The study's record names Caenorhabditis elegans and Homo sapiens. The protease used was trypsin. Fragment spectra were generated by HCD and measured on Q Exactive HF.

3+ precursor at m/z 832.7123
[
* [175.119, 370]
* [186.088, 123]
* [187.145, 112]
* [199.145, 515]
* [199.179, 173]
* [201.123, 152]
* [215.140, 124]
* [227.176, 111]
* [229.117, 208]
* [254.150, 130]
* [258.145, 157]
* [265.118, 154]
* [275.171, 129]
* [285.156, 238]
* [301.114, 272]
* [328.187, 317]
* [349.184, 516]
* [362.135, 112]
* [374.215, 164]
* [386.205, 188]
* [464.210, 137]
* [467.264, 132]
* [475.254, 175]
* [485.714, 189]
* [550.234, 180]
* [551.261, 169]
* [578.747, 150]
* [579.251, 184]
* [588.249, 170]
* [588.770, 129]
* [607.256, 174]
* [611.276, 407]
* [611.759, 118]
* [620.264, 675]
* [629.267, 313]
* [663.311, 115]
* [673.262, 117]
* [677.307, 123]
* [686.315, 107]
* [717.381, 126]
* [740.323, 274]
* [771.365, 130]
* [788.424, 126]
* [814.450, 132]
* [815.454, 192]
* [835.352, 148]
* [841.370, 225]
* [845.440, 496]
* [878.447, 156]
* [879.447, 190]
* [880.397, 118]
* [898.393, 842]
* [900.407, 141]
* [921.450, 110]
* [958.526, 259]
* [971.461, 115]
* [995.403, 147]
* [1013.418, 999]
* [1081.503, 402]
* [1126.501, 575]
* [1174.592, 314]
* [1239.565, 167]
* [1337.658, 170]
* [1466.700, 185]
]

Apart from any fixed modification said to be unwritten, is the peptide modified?
Yes. Modification entry: oxidation on M6.

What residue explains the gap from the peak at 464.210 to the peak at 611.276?
Between the peaks lies a gap of 147.066, matching phenylalanine (F), for which the residue mass is 147.068.

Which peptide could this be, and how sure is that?
GDQLHM[Oxidation]HYTGTLLDGTEFDSSR
Confidence: 99%

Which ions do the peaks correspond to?
ion	m/z
y9	1013.418
y8	898.393
b11-H2O^2+	620.264
y10	1126.501
y3	349.184
y5	611.276
y1	175.119
b11^2+	629.267
y6	740.323
b3	301.114
y7	841.370
int. LD	229.117
b10^2+ isotope	579.251
b9^2+	550.234
int. LL-CO	199.179
b5	551.261
int. YT	265.118
int. LD-CO	201.123
b10^2+	578.747
b7	835.352
y9-H2O	995.403
y4	464.210
int. TL	215.140
b12-NH3^2+	677.307
int. TL-CO	187.145
int. LL	227.176
Apparently also in the isolation window: VVEYSELGAELAEQK/2 at m/z 832.92, with b2 199.145, y2 275.171, b3 328.187, y4 475.254, y6 717.381, y8 845.440, y9 958.526, y11 1174.592, y12 1337.658, y13 1466.700